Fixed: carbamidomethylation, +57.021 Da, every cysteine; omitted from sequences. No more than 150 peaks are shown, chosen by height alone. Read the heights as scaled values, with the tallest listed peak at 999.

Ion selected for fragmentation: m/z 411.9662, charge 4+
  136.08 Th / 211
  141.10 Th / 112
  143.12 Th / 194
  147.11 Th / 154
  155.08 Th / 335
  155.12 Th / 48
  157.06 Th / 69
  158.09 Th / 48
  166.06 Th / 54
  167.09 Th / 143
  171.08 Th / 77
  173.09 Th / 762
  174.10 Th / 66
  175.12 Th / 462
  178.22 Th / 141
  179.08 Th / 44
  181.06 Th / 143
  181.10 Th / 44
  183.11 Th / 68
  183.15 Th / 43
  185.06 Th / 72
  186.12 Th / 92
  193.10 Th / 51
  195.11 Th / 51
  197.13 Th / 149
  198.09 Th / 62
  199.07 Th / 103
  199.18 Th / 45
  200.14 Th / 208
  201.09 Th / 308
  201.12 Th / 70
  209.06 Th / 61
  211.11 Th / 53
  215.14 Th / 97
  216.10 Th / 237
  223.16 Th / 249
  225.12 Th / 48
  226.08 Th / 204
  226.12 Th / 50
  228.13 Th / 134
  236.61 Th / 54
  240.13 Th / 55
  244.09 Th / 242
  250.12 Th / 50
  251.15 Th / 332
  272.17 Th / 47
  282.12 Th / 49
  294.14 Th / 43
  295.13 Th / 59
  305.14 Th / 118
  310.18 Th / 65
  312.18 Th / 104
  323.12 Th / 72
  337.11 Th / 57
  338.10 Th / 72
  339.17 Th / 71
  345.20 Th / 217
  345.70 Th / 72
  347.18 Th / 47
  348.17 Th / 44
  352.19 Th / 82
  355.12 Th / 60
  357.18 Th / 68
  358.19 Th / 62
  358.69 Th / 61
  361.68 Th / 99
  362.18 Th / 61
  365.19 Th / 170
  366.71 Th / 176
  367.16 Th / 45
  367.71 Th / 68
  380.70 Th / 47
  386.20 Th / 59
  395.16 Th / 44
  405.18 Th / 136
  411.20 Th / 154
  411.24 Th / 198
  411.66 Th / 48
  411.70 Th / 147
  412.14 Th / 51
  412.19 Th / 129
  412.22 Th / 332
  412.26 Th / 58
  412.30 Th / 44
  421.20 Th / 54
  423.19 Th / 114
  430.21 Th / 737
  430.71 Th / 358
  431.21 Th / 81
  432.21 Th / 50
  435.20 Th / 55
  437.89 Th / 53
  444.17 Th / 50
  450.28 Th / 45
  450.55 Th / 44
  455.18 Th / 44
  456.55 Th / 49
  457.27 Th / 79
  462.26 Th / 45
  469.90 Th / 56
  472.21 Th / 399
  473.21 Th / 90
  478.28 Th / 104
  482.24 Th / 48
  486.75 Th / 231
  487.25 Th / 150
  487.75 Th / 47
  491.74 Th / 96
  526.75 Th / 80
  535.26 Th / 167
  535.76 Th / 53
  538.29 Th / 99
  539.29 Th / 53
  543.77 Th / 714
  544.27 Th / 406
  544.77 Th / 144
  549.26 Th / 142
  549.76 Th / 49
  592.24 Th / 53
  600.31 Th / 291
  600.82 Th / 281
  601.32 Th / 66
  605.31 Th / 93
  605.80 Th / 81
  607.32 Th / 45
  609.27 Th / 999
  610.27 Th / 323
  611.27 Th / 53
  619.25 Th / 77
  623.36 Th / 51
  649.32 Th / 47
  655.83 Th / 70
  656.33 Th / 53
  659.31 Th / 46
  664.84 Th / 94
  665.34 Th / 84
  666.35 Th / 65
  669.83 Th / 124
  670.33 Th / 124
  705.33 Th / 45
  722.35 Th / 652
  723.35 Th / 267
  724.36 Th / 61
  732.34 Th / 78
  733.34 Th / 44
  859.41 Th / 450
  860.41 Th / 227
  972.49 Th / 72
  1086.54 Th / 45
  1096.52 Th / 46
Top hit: no peptide assigned
Measured neutral mass: 1643.836 Da

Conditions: Sample origin: Plasmodium berghei anka. Recorded for this sample: strain: ANKA; extract: anti-HA co-immunoprecipitation. Fragment tolerance: 0.5 m/z.